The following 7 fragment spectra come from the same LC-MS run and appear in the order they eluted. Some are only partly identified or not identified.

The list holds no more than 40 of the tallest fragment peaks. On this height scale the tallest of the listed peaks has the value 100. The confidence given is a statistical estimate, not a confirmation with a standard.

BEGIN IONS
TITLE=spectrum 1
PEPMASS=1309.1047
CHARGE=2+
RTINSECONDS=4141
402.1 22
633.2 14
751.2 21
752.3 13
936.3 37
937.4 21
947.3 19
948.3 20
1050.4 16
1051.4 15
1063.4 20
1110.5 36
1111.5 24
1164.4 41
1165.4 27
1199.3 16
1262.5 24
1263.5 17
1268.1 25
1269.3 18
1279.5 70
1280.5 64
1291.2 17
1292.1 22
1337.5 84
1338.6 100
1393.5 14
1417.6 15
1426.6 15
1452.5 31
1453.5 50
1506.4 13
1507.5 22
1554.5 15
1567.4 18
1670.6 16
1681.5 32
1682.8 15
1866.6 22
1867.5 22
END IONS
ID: (tmt)-GDFSN(deam)ANNNDNIYSQVSEELR via the M+1 peak (speculative); else (tmt)-GDFSNAN(deam)NNDNIYSQVSEELR via the M+1 peak (speculative); else (tmt)-GDFSNANNN(deam)DNIYSQVSEELR via the M+1 peak (speculative)
Annotation for the leading candidate: 633.2 y5+; 947.3 y8+; 1110.5 y9+; 1337.5 y11+; 1452.5 y12+; 402.1 b2+; 751.2 b5+; 936.3 b7+; 1050.4 b8+; 1164.4 b9+; 1279.5 b10+; 1393.5 b11+; 1262.5 b10-NH3+; 1866.6 b15-H2O+; 937.4 b7+ 13C; 1111.5 y9+ 13C; 1263.5 b10-NH3+ 13C; 1280.5 b10+ 13C; 1867.5 b15-H2O+ 13C

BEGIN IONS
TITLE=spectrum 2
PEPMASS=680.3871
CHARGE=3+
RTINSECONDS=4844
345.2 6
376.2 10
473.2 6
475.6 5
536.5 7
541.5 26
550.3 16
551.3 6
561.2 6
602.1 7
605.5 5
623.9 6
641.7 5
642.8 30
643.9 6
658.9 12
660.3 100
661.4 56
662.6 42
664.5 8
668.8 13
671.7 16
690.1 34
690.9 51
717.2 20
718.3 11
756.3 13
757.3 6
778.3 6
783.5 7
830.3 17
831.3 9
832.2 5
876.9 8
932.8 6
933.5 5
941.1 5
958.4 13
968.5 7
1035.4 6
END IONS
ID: (tmt)-LFAVPPNLQLN(deam)EQGLR (good); else (tmt)-LFAVPPNLQLNEQ(deam)GLR (speculative)
The site of the modification is ambiguous.
Matched intensity: 54%
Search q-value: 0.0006
Annotation for the leading candidate: 345.2 y3+; 473.2 y4+; 602.1 y5+; 717.2 y6+; 830.3 y7+; 958.4 y8+; 536.5 y9++; 641.7 y11++; 690.1 y12++; 561.2 b3+; 660.3 b4+; 968.5 b7+; 541.5 b8++; 876.9 b14++; 661.4 b4+ 13C; 718.3 y6+ 13C; 831.3 y7+ 13C

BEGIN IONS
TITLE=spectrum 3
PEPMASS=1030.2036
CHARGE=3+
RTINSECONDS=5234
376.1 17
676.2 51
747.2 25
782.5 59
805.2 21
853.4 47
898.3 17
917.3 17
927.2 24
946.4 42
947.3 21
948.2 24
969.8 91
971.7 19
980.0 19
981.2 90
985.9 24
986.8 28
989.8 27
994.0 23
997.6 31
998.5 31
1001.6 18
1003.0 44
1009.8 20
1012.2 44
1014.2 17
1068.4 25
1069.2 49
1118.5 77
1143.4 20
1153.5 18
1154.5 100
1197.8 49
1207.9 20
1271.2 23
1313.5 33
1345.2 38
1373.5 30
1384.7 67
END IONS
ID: (tmt)-SGGDLTSVDPM(ox)VLEQYVVVADYQK(tmt) via the M+1 peak (fair); else (tmt)-SGGDLTSVDP(ox)MVLEQYVVVADYQK(tmt) via the M+1 peak (speculative)
The site of the modification is ambiguous.
Annotation for the leading candidate: 376.1 y1+; 782.5 y4+; 853.4 y5+; 1313.5 y9+; 1014.2 y15++; 946.4 b8+; 969.8 b16++; 1068.4 b18++; 1118.5 b19++; 1153.5 b20++; 1009.8 b17-H2O++; 947.3 b8+ 13C

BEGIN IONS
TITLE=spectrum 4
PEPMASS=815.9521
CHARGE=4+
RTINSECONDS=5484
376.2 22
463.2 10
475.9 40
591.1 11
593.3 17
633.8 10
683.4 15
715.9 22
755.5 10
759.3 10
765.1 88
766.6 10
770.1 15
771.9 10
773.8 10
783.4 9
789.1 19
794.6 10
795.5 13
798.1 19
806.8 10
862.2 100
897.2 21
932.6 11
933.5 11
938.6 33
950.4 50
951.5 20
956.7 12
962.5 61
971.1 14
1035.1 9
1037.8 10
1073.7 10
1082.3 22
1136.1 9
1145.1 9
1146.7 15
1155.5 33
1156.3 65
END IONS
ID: (tmt)-VILAEFDYNAK(tmt)PLETFPFDQSK(tmt) via the M+1 peak (good)
Matched intensity: 37%
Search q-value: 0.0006
Annotation: 376.2 y1+; 463.2 y2+; 950.4 y6+; 475.9 y6++; 755.5 b5+; 862.2 b11++; 1082.3 b15++; 1155.5 b16++; 933.5 y6-NH3+; 1146.7 b16-H2O++; 951.5 y6+ 13C

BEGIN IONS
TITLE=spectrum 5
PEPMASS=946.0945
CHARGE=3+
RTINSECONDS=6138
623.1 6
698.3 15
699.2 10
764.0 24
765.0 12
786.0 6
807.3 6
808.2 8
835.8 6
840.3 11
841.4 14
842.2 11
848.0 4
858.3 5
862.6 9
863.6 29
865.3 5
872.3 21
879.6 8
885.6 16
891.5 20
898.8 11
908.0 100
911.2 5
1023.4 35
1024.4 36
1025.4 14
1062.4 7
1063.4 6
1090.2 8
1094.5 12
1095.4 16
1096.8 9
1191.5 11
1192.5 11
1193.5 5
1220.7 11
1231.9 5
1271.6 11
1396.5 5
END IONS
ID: (tmt)-NPTDEYLEGM(ox)MSEAPGPINFTMF (tentative); else (tmt)-NPTDEYLEGMM(ox)SEAPGPINFTMF (speculative)
The site of the modification is ambiguous.
Annotation for the leading candidate: 1023.4 y9+; 1094.5 y10+; 1062.4 b7+; 1191.5 b8+; 698.3 b10++; 764.0 b11++; 807.3 b12++; 872.3 b13++; 1024.4 b17-H2O++

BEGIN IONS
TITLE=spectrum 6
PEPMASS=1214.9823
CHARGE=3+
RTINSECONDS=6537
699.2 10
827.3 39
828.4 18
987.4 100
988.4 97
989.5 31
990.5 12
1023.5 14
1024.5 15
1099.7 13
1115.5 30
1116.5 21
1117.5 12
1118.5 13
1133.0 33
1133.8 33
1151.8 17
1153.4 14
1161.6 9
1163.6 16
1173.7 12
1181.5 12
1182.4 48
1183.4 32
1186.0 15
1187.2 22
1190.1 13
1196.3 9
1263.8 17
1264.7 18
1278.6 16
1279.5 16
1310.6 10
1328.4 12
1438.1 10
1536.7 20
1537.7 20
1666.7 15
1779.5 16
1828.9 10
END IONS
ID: (tmt)-EQVLQPVSAELLELDIQEVYQPGSVLDFPR via the M+2 peak (good)
Matched intensity: 48%
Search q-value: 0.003
Annotation: 987.4 y9+; 1115.5 y10+; 1278.6 y11+; 699.2 b4+; 827.3 b5+; 1023.5 b7+; 1181.5 b9+; 1310.6 b10+; 1536.7 b12+; 1133.0 b18++; 1182.4 b19++; 1263.8 b20++; 828.4 b5+ 13C; 1116.5 y10+ 13C; 1279.5 y11+ 13C; 1537.7 b12+ 13C

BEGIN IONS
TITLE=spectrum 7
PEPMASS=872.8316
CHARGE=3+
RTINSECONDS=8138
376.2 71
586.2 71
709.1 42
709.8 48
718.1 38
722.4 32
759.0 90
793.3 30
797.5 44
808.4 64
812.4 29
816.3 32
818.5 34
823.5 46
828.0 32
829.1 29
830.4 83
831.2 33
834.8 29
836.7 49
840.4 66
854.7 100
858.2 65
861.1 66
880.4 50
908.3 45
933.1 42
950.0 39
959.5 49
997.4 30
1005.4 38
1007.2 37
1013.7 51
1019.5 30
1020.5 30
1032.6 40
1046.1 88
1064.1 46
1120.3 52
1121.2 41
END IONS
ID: (tmt)-AVFNGLN(deam)QMIVVELGTNPLK(tmt) (speculative); else (tmt)-AVFN(deam)GLNQMIVVELGTNPLK(tmt) (speculative); else (tmt)-AVFNGLNQ(deam)MIVVELGTNPLK(tmt) (speculative)
The site of the modification is ambiguous.
Annotation for the leading candidate: 376.2 y1+; 586.2 y3+; 858.2 y6+; 950.0 y15++; 718.1 b5+; 709.8 b11++; 759.0 b12++; 823.5 b13++; 880.4 b14++; 908.3 b15++

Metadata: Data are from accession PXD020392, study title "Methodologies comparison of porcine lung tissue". Sample species: Sus scrofa domesticus. Lung proteins extracted by boiling in SDS/NP-40 lysis buffer, BCA and in-gel quantitation, TMT 11-plex labelling, peptide fractionation, Orbitrap LC-MS with MS2, SPS-MS3 or RTS-MS3 acquisition. Sample conditions: material: lung tissue; tmt mix: control and hydrogen sulfide inhalation lung samples; fraction: fraction 4. Proteins were proteolysed with trypsin. Setup: Orbitrap Fusion Lumos, CID. The fragment scans are low resolution (about ±0.5 m/z).